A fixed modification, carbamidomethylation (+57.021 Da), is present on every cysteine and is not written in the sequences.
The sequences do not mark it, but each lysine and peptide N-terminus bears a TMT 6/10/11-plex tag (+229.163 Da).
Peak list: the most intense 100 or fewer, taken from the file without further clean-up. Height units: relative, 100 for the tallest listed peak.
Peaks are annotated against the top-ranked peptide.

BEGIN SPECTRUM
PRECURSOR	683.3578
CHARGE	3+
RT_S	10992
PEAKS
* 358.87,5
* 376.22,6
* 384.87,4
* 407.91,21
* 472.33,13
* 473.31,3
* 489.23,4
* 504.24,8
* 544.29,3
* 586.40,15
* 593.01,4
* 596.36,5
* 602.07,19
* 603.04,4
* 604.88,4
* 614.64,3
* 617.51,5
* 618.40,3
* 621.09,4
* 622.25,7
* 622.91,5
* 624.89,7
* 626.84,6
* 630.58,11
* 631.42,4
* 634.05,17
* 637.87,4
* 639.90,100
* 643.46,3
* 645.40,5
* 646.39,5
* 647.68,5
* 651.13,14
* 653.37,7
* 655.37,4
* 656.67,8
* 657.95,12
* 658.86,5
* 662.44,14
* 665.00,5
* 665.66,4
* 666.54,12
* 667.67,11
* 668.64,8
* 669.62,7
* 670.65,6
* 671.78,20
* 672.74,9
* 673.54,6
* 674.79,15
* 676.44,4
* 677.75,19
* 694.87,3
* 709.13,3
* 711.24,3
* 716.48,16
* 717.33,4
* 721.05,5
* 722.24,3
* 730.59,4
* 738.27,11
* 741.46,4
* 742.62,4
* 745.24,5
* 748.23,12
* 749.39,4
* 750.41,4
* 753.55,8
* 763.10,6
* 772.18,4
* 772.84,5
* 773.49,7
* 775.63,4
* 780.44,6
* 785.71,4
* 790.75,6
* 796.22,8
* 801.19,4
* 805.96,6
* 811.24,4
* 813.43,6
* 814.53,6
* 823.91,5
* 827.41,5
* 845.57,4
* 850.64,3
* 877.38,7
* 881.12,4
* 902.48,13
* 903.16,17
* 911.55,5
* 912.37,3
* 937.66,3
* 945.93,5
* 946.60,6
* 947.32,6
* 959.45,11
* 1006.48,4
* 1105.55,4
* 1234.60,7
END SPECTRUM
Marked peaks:
504.24 y4
748.23 y6
877.38 y7
1006.48 y8
1105.55 y9
1234.60 y10
407.91 b5²⁺
472.33 b6²⁺
651.13 b9²⁺
716.48 b10²⁺
666.54 y11-H2O²⁺
586.40 b3 or b8²⁺
677.75 precursor-H2O³⁺
749.39 y6 M+1
Possible sequences:
1. SLRIDEVEEMLTNNR (confidence 0.99)
PTMs: only the fixed ones; Elemental formula: C82[13C]4H147N24[15N]O30S; Calculated mass: 2047.0571 Da; Precursor mass error: -2.7 ppm; Intensity explained: 20%; Protein: NADH dehydrogenase [ubiquinone] iron-sulfur protein 2, mitochondrial (Ndufs2, Q641Y2); Residues: 252-266; Species: Rattus norvegicus; Peptide ends: one end was not made by the enzyme

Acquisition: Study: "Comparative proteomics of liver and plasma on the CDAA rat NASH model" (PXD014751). The sample is from Rattus norvegicus. The digest was prepared with trypsin. Acquisition: CID on Orbitrap Fusion Lumos. Fragment m/z values are accurate only to about 0.5.